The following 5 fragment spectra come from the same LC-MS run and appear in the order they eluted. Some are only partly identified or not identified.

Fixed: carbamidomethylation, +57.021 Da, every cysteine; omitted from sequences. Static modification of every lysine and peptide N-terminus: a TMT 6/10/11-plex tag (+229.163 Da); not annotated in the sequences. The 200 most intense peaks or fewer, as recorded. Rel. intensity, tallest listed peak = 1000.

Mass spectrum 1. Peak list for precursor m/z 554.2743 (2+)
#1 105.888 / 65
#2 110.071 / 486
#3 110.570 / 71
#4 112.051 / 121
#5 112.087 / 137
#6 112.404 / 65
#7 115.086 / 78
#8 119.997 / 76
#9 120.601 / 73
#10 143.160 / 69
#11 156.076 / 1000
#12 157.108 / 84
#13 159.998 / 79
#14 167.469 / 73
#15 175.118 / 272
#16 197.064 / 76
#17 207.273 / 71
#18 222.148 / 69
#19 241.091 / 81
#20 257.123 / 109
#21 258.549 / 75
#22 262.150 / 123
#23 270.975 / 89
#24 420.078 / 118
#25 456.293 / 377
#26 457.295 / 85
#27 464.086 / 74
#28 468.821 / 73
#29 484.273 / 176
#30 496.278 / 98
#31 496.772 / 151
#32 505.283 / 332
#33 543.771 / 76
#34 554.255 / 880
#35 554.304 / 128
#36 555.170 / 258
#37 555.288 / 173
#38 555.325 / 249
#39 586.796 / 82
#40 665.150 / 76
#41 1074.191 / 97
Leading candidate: not identified
Precursor neutral mass: 1106.534 Da

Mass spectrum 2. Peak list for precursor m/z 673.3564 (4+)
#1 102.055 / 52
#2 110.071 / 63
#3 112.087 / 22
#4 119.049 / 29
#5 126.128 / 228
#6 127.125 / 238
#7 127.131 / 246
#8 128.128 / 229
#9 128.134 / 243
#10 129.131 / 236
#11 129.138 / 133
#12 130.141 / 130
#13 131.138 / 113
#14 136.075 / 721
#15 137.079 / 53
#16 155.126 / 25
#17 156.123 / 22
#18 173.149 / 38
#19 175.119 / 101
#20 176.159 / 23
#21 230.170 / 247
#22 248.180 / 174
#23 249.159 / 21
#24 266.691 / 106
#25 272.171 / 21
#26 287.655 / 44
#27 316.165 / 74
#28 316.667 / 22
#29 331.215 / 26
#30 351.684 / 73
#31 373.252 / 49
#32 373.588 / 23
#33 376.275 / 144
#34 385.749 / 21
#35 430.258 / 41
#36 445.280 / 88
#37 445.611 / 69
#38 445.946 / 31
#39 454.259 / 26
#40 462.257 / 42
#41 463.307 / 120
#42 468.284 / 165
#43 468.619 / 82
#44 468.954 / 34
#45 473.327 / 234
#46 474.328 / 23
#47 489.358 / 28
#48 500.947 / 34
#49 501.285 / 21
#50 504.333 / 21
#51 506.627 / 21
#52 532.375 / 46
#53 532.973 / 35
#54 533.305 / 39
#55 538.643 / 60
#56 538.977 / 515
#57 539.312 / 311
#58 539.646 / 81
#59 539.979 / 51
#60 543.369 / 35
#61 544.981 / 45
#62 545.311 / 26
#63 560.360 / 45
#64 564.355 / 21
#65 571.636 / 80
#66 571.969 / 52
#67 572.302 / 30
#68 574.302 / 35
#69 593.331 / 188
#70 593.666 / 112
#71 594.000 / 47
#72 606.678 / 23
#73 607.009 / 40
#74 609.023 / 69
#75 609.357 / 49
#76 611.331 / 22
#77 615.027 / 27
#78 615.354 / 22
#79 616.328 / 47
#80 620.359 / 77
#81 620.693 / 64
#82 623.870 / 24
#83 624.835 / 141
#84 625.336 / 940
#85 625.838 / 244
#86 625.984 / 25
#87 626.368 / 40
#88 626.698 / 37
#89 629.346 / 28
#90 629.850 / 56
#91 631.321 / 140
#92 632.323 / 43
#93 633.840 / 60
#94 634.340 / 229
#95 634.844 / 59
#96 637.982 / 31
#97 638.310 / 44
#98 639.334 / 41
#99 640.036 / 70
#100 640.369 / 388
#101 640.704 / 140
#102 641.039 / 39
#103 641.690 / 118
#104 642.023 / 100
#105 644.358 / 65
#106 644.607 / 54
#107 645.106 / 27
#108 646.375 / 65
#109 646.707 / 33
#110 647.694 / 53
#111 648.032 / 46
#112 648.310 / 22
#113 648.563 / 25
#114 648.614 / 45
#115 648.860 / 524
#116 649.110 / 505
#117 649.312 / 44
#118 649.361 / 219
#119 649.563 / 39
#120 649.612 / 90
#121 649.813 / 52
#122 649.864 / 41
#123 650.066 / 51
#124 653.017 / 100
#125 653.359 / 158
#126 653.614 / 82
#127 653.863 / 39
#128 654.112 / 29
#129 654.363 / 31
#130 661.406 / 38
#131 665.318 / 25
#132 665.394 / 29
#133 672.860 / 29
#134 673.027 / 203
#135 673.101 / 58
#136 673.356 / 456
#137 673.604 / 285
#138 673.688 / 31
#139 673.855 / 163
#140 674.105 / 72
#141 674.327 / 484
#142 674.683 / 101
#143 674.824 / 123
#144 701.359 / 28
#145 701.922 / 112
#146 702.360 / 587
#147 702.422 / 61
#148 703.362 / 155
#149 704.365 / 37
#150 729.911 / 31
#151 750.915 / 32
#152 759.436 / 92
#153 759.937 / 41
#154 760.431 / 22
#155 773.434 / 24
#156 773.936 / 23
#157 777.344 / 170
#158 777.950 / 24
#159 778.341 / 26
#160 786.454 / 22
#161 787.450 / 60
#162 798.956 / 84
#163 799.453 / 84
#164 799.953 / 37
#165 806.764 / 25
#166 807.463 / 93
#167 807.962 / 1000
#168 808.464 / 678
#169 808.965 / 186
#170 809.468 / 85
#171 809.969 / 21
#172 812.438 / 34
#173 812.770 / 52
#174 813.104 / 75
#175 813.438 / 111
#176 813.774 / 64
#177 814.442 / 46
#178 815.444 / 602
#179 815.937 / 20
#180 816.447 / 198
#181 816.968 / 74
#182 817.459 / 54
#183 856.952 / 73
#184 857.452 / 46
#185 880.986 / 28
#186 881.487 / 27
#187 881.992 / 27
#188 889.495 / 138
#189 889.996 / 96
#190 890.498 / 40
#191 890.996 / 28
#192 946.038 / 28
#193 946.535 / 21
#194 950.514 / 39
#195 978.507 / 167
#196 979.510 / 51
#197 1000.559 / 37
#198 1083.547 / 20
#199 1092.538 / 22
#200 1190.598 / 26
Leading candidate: unidentified
Precursor neutral mass: 2689.396 Da

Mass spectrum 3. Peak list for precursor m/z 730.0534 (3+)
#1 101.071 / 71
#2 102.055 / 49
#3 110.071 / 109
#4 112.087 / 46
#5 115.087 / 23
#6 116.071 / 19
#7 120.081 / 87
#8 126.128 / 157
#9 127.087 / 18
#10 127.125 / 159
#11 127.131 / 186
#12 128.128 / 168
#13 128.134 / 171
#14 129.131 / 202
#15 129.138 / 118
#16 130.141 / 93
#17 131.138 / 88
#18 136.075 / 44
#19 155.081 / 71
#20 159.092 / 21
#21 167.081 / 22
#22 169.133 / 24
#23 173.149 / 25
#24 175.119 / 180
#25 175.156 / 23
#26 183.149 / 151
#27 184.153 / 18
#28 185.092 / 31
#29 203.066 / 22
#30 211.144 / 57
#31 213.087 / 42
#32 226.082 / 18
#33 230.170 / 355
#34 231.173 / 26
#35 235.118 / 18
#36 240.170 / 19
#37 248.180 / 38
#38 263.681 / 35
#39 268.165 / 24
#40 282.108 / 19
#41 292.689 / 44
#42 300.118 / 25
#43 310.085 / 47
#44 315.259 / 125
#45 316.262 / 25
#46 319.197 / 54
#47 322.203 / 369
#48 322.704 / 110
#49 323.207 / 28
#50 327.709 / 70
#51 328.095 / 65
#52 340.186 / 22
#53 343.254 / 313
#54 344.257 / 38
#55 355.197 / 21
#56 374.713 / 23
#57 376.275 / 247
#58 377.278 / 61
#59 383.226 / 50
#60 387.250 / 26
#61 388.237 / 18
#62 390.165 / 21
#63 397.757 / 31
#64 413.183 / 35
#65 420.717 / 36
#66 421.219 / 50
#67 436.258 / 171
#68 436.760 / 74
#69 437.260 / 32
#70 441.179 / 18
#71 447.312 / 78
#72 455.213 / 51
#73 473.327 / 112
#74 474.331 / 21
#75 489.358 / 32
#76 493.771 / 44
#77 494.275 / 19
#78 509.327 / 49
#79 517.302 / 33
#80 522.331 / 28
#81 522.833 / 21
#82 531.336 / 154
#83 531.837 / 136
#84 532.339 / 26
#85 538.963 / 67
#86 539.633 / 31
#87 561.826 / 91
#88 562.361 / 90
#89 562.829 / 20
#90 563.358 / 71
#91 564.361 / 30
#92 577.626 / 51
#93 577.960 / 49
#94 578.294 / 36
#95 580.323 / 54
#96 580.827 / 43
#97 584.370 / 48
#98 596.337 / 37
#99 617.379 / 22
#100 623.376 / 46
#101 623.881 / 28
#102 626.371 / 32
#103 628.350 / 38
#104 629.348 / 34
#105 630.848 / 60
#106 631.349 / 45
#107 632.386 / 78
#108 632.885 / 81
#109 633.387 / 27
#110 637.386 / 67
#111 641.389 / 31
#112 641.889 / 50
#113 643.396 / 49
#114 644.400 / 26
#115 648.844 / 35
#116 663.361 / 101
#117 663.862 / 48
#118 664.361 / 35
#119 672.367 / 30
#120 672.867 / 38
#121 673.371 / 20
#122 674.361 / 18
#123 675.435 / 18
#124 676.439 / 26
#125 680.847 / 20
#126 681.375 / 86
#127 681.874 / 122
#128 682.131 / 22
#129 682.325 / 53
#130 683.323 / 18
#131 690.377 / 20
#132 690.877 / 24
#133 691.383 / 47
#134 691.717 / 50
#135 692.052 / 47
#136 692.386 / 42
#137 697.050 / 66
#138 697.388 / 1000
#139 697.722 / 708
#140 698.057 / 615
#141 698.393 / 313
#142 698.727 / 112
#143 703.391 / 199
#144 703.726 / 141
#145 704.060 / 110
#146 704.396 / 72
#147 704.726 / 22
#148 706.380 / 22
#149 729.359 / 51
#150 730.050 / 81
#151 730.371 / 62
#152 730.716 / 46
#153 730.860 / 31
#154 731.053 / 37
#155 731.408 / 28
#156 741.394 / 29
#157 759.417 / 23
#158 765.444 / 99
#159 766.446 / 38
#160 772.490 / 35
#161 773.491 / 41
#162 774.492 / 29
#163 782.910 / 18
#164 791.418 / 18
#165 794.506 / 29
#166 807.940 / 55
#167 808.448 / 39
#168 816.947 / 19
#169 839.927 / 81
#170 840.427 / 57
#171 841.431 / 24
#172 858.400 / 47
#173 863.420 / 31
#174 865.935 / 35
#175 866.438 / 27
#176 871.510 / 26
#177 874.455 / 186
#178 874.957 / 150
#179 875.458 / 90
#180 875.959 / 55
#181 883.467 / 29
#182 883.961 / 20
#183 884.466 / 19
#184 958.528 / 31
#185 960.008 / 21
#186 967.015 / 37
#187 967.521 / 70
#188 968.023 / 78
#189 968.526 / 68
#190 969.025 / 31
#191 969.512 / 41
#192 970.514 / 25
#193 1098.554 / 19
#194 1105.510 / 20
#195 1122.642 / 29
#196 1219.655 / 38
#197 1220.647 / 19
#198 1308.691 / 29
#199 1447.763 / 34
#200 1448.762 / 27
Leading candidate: LPS(+79.97)QQPLEDLDAQLRR
Posterior probability: 0.90
Modifications: phosphorylation on S3
Calculated monoisotopic mass: 2187.1252 Da
Cleavages seen: 7 of 15
Protein: non-specific serine/threonine protein kinase (wnk1b, A0A8M9PJN9)
Protein's organism: Danio rerio
Precursor neutral mass: 2187.138 Da
What each peak is:
- y1+, 175.119
- y5+, 643.396
- y5++, 322.203
- y7+, 871.510
- y7++, 436.258
- y8++, 493.771
- y11++, 663.361
- y13++, 791.418
- b1+, 343.254
- b5+, 863.420
- y5-NH3+, 626.371
- y6-NH3+, 741.394
- y8-NH3+, 969.512
- y9-NH3+, 1098.554
- y11-NH3+, 1308.691
- y13-NH3++, 782.910
- y15-H3PO4++, 874.455
- b3-H3PO4+, 509.327
- b4-H3PO4+, 637.386
- b5-H3PO4+, 765.444
- b9-H3PO4+, 1219.655
- b11-H3PO4+, 1447.763
- b15-H3PO4++, 958.528
- a1+, 315.259
- parent-H3PO4+++, 697.388
- parent+++, 730.050
- PLE internal, 340.186
- PLED internal, 455.213
- PLEDLD internal, 683.323
- imm. Q, 101.071
- imm. E, 102.055
- imm. R-NH3, 112.087
- cleaved tag, 230.170
- reporter, 126.128
- reporter, 127.125
- reporter, 127.131
- reporter, 128.128
- reporter, 128.134
- reporter, 129.131
- reporter, 129.138
- reporter, 130.141
- reporter, 131.138
- cleaved tag isotope, 231.173
- a1+ isotope, 316.262
- y5++ isotope, 322.704
- y5++ 2nd isotope, 323.207
- b1+ isotope, 344.257
- y7++ isotope, 436.760
- y7++ 2nd isotope, 437.260
- y8++ isotope, 494.275
- y5+ isotope, 644.400
- y11++ isotope, 663.862
- y11++ 2nd isotope, 664.361
- parent-H3PO4+++ isotope, 697.722
- parent-H3PO4+++ 2nd isotope, 698.057
- parent-H3PO4+++ 3rd isotope, 698.393
- b5-H3PO4+ isotope, 766.446
- y15-H3PO4++ isotope, 874.957
- y15-H3PO4++ 2nd isotope, 875.458
- y15-H3PO4++ 3rd isotope, 875.959
- y8-NH3+ isotope, 970.514
- b11-H3PO4+ isotope, 1448.762

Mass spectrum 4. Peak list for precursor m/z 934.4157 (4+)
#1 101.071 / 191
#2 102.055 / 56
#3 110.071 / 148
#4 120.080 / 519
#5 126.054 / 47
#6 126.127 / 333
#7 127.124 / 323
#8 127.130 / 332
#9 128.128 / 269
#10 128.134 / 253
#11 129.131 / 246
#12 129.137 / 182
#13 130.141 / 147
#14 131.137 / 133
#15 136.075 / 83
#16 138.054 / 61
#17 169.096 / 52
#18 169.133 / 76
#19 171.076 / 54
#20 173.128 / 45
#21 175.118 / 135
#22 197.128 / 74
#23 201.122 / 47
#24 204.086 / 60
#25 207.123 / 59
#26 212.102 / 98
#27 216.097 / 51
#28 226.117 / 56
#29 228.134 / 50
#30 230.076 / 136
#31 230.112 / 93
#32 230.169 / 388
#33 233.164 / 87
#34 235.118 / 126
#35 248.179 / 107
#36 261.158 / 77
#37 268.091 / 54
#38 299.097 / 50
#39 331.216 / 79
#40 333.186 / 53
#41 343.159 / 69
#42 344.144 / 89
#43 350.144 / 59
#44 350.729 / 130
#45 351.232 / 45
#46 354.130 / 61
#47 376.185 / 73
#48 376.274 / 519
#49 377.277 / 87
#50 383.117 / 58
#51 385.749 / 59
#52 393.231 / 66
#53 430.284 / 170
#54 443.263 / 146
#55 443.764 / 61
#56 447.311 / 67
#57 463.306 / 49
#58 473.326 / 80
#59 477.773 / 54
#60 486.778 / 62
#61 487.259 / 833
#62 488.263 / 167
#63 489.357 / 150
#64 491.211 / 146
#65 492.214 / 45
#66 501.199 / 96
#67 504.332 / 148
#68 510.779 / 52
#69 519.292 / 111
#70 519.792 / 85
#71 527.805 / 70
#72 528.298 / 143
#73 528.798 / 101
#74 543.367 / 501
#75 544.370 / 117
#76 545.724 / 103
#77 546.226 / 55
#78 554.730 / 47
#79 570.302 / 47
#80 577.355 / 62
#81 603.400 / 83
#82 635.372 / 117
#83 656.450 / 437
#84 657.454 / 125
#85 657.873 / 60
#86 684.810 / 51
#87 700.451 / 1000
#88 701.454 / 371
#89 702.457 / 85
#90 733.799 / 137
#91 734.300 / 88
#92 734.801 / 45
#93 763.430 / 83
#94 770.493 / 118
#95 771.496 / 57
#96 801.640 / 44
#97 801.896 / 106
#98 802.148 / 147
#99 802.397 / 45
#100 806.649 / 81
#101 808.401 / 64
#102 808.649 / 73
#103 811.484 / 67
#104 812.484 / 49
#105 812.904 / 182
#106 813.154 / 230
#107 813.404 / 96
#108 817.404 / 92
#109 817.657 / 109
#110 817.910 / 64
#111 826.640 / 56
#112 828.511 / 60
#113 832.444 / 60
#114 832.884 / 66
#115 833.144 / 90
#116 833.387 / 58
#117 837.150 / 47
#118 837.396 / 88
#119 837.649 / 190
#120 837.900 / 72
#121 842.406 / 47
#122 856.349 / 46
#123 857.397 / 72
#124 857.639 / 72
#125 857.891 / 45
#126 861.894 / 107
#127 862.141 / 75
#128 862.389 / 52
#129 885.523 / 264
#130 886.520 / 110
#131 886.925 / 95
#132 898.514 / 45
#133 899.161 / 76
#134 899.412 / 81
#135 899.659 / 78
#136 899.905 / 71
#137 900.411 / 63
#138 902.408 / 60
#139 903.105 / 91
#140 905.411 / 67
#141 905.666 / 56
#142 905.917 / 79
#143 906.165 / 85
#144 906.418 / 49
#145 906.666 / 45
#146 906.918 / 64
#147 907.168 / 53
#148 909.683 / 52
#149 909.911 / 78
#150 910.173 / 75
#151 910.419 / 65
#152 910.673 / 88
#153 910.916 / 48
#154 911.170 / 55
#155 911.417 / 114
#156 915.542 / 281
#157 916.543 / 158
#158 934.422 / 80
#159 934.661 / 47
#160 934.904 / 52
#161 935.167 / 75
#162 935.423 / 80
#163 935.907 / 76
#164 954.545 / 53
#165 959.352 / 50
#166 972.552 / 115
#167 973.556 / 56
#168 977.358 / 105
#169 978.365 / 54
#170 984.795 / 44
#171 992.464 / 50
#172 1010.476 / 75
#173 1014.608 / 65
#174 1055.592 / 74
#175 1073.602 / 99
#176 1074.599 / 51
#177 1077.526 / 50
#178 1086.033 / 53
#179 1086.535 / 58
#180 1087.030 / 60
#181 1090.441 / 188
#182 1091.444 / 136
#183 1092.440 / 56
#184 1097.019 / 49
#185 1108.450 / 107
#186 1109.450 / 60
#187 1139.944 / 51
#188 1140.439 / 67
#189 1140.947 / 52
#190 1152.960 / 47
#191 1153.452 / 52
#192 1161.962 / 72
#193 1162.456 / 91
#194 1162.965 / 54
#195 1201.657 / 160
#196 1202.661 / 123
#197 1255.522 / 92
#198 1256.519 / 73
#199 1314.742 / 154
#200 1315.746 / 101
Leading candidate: no peptide assigned
Precursor neutral mass: 3733.634 Da

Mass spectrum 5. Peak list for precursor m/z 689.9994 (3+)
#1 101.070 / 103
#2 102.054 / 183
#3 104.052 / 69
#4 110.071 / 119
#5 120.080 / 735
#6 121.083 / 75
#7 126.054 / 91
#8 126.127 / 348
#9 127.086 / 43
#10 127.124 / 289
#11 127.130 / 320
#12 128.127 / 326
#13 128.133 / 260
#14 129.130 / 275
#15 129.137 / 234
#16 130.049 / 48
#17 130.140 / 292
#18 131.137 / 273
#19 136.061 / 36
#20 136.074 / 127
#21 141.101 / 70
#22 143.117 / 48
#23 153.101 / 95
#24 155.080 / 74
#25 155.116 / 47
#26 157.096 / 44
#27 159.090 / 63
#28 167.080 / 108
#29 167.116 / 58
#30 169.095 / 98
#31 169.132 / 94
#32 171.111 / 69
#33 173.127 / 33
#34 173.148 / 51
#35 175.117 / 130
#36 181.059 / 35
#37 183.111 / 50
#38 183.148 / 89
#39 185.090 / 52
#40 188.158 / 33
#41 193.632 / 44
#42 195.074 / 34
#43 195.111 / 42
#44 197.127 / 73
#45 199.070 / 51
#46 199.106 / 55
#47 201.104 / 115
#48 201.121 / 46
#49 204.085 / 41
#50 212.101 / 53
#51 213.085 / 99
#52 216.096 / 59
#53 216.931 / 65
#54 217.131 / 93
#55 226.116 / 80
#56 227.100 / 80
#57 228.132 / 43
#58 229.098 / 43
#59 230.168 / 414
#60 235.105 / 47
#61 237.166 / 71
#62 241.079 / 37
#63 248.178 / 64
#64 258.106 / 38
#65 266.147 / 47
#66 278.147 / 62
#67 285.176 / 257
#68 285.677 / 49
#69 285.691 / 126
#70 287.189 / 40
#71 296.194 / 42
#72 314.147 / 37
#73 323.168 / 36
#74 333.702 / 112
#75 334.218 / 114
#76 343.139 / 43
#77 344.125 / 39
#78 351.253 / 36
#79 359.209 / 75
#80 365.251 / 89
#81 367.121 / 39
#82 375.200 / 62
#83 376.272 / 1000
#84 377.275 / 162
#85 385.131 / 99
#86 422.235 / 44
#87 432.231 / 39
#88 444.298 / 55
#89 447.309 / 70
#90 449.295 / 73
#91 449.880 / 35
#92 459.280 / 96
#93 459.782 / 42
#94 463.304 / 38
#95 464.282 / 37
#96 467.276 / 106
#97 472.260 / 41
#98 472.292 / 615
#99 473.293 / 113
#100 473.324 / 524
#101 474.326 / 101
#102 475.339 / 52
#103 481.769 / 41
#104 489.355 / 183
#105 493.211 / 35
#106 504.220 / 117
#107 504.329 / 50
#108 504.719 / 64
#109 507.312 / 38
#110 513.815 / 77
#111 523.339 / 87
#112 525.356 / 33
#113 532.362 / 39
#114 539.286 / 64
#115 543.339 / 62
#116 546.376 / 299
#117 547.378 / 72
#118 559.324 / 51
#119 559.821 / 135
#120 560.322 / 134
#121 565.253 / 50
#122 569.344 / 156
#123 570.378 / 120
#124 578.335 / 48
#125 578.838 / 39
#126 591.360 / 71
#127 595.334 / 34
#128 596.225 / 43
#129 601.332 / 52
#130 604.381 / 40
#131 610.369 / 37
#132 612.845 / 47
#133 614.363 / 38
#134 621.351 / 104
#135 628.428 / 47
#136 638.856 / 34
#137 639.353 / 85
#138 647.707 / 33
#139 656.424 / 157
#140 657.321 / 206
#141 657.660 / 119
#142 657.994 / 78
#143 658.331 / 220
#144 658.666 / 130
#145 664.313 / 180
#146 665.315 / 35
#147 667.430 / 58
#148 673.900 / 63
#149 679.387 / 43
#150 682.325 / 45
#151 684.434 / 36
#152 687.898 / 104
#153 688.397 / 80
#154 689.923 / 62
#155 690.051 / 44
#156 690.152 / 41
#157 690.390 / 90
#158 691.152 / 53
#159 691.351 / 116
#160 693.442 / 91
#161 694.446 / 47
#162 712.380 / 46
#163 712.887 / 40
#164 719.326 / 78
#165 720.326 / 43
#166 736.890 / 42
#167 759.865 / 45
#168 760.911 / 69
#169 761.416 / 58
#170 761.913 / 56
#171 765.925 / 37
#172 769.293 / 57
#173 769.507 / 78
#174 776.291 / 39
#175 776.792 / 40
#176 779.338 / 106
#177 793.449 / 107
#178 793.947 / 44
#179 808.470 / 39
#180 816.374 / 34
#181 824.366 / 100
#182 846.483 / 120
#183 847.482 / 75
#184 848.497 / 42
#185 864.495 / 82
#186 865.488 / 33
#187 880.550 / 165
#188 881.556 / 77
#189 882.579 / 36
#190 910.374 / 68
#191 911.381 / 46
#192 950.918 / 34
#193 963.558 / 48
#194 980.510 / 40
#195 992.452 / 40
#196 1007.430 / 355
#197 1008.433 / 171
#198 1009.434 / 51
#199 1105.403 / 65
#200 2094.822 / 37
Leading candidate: ELPPPTVPMDYS(+79.97)WAR
Posterior probability: 0.65
Alternative assignments: anything else [0.35]
Precursor neutral mass: 2066.976 Da
What each peak is:
- y1+, 175.117
- y3+, 432.231
- y8+, 1105.403
- b1+, 359.209
- b2+, 472.292
- b3+, 569.344
- b6+, 864.495
- b7+, 963.558
- y5-H3PO4+, 664.313
- y6-H3PO4+, 779.338
- y7-H3PO4+, 910.374
- y8-H3PO4+, 1007.430
- y8-H3PO4++, 504.220
- b6-H2O+, 846.483
- a2+, 444.298
- imm. E, 102.054
- imm. M, 104.052
- imm. Y, 136.074
- imm. W, 159.090
- cleaved tag, 230.168
- reporter, 126.127
- reporter, 127.124
- reporter, 127.130
- reporter, 128.127
- reporter, 128.133
- reporter, 129.130
- reporter, 129.137
- reporter, 130.140
- reporter, 131.137
- b2+ isotope, 473.293
- y8-H3PO4++ isotope, 504.719
- y5-H3PO4+ isotope, 665.315
- b6-H2O+ isotope, 847.482
- y7-H3PO4+ isotope, 911.381
- y8-H3PO4+ isotope, 1008.433
- y8-H3PO4+ 2nd isotope, 1009.434

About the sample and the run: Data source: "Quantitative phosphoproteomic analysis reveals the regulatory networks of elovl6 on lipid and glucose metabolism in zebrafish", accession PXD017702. organism=Danio rerio. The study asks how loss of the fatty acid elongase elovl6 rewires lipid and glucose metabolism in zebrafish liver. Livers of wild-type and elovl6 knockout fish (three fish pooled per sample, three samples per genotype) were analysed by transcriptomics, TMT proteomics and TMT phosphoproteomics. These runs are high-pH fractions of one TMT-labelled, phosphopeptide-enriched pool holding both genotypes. The sample: material: liver; extract: IMAC phosphopeptide enrichment; tmt mix: wild type and elovl6 knockout livers. The digest was prepared with trypsin. Acquisition: HCD on Q Exactive Plus.